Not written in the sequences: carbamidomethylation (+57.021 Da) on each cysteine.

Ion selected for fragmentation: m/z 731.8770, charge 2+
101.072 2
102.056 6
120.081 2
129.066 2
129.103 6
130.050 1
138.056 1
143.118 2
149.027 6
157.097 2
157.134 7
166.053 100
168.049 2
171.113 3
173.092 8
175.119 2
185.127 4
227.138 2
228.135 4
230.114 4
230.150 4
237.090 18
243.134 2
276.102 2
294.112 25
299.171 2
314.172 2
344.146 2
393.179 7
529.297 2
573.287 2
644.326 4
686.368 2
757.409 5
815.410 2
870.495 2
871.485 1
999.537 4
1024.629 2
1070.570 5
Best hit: AITKDDILEAVGAM[+15.9949], 99%
PTMs: oxidation on M14 | Elemental formula: C62H107N15O23S | Intensity explained: 90% | Protein match: Large ribosomal subunit protein bL12 (rplL, Q0K605) | Residues: 2-15 | Organism: Cupriavidus necator
Marked peaks: 101.07 = int(GA-CO), 102.06 = immonium E, 129.07 = int(GA), 129.10 = int(VG-CO), 143.12 = int(AV-CO), 157.10 = int(VG), 157.13 = a2, 166.05 = y1, 171.11 = int(AV), 173.09 = y2-CH4SO, 185.13 = b2, 228.14 = int(AVG), 230.11 = y3-CH4SO, 230.15 = int(TK), 237.09 = y2, 243.13 = int(LE), 276.10 = y3-H2O, 294.11 = y3, 299.17 = int(AVGA), 314.17 = int(LEA), 344.15 = int(DDI), 393.18 = y4, 529.30 = b5, 644.33 = b6, 757.41 = b7, 870.50 = b8, 999.54 = b9, 1070.57 = b10

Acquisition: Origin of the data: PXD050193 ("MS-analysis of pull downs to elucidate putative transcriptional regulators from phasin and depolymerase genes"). Sample origin: Cupriavidus necator H16. Sample conditions: strain: Re2058/pCB113 (derived from H16); material: promoter pull-down eluate from crude protein extract; medium: mineral salts medium with canola oil and urea; treatment: promoter DNA pull-down. Enzyme: trypsin. The mass spectrometer used for acquisition was Q Exactive HF. Fragment peaks have been charge-reduced to 1+ wherever their charge could be determined.